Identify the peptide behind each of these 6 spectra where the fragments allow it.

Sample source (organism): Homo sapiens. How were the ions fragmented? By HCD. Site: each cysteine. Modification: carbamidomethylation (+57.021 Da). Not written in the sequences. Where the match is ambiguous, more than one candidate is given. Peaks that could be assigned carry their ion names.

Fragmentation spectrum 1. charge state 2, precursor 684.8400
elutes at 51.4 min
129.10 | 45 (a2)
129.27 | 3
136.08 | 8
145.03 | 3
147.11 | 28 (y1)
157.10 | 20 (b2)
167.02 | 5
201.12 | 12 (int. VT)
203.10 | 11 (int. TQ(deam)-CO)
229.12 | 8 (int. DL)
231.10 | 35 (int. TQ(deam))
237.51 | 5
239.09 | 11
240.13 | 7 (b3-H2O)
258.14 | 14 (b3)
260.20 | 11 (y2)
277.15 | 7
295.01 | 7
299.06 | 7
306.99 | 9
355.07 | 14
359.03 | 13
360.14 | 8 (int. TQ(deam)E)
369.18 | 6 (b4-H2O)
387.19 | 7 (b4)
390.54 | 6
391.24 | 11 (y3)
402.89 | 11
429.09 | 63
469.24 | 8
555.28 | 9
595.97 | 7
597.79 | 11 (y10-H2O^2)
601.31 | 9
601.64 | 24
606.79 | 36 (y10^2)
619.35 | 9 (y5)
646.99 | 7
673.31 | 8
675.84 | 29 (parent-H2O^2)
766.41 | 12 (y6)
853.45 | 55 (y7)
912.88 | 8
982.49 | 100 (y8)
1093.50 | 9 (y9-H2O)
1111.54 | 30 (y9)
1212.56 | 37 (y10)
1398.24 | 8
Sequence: GVTQ(deam)ESFDLMIK
Chance of being right: 99%
Monoisotopic mass: 1367.6643 Da
Precursor mass error: +0.9 ppm
Backbone bonds with an ion: 9 of 11
Order not shown by the fragments: G1-V2, D8-L9

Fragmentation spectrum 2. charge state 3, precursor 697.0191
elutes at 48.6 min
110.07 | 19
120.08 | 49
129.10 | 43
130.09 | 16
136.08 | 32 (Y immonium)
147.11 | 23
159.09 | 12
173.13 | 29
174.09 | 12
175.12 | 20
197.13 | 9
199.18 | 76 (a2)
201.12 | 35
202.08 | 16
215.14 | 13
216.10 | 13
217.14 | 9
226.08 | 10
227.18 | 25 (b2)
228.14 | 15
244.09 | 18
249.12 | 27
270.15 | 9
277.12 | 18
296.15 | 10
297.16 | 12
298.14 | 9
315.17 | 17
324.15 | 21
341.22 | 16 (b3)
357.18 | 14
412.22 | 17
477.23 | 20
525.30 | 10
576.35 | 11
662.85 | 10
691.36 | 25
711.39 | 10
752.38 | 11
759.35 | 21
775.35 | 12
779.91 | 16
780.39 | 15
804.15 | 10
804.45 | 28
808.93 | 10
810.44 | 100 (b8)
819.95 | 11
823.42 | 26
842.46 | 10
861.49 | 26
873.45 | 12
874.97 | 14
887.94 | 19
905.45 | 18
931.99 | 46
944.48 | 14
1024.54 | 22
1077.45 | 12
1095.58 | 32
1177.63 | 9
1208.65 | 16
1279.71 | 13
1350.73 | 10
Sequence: IINEPTAAAIAYGLDKGGQ(deam)GE
Chance of being right: 25%
Alternative assignments: IINEPTAAAIAYGLDKGGQGE at M+1 15%

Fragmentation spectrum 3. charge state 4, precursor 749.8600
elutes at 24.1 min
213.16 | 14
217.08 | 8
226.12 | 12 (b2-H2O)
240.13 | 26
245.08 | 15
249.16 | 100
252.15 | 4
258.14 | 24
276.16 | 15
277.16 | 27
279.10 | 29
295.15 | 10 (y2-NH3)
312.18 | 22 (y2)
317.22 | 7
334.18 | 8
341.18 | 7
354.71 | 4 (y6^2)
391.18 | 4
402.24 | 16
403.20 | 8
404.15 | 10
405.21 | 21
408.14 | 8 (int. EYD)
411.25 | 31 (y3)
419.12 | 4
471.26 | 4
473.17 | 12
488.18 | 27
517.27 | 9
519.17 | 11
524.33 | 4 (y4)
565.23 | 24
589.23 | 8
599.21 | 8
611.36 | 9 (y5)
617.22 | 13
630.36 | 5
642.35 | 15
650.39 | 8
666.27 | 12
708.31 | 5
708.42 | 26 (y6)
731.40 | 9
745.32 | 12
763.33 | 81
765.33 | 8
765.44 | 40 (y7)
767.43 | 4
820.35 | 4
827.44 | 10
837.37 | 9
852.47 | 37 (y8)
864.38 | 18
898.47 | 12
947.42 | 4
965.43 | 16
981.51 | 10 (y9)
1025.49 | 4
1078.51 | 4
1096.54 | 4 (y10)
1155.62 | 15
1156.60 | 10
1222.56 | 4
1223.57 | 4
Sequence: (carb)-SLSTFQQMWISKQEYDESGPSIVHR
Chance of being right: 90%
Monoisotopic mass: 2995.4134 Da
Precursor mass error: -0.8 ppm
Backbone bonds with an ion: 9 of 24
Order not shown by the fragments: S1-Y15, H24-R25

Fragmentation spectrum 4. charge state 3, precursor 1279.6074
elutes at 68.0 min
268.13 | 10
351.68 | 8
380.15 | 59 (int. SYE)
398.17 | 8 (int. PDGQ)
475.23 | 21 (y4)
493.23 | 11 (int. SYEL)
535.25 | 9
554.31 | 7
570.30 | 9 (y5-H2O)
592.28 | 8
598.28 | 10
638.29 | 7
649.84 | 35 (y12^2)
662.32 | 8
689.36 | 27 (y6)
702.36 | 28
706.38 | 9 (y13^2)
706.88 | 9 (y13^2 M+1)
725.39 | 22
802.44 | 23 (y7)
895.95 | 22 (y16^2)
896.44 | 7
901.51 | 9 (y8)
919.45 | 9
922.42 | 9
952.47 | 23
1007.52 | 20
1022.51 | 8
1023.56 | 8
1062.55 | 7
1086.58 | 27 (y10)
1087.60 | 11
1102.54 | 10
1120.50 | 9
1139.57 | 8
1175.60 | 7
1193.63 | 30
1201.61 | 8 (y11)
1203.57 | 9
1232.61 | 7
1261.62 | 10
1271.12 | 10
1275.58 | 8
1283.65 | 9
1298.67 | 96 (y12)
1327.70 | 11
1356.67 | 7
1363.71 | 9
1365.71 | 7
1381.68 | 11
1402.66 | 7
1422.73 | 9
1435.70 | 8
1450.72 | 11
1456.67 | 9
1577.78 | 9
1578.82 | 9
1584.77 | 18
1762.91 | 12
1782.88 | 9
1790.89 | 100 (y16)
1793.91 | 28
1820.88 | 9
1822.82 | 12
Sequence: (ac)-LDFEQEMVRAAASSSPERSYELPDGQVITIGNER
Chance of being right: 90%
Monoisotopic mass: 3835.8323 Da
Precursor mass error: -8.3 ppm
Backbone bonds with an ion: 9 of 33
Order not shown by the fragments: L1-R18, S19-E21, G25-Q26, T29-I30, G31-R34

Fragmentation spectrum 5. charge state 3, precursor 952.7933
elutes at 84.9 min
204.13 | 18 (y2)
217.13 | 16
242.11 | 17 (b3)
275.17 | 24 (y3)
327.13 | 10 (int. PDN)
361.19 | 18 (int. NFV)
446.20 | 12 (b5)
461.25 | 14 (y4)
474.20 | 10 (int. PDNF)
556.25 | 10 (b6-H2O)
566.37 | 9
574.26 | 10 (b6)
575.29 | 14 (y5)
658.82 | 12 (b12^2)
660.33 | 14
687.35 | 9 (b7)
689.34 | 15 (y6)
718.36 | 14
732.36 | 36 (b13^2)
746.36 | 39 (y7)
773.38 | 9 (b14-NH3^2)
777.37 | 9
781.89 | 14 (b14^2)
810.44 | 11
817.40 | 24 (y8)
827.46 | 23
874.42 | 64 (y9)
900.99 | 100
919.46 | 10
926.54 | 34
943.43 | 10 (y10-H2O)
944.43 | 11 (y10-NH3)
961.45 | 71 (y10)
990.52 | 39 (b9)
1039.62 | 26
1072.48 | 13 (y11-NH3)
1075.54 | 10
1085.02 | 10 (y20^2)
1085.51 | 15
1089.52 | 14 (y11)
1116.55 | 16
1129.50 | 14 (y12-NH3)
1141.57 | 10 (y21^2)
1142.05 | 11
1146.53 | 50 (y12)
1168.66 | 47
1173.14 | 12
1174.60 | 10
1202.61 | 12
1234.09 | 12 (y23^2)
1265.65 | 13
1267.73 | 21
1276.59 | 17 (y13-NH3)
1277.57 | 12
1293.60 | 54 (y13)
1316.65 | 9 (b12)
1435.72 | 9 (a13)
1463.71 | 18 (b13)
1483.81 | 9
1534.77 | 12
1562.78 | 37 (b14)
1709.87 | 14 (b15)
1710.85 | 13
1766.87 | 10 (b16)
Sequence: SGPFGQIFRPDNFVFGQSGAGNNWAKG at M+1
Chance of being right: 90%
Monoisotopic mass: 2854.3576 Da
Backbone bonds with an ion: 20 of 26
Order not shown by the fragments: S1-P3, F8-R9, P10-N12, K26-G27

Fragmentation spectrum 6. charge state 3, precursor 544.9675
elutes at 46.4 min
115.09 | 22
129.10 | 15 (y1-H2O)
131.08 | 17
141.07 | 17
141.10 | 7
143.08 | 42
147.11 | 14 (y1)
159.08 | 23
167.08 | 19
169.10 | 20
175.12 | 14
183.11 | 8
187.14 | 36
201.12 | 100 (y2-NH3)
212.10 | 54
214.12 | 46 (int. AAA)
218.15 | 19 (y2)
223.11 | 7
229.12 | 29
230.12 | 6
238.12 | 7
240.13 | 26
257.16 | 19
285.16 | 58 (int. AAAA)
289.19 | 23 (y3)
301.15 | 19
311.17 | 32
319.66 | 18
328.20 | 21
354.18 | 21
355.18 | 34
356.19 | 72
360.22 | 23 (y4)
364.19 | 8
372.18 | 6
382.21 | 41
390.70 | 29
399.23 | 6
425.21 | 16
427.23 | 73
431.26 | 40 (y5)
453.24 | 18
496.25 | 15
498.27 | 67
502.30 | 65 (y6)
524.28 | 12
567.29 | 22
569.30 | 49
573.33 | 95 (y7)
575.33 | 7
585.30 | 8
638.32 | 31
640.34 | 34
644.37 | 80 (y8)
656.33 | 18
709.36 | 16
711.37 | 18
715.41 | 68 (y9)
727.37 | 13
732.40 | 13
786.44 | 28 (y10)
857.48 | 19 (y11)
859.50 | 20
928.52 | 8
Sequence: QPFFVRAAAAAAAAAAK at M+1
Chance of being right: 80%
Alternative assignments: Q(deam)PFFVRAAAAAAAAAAK 5%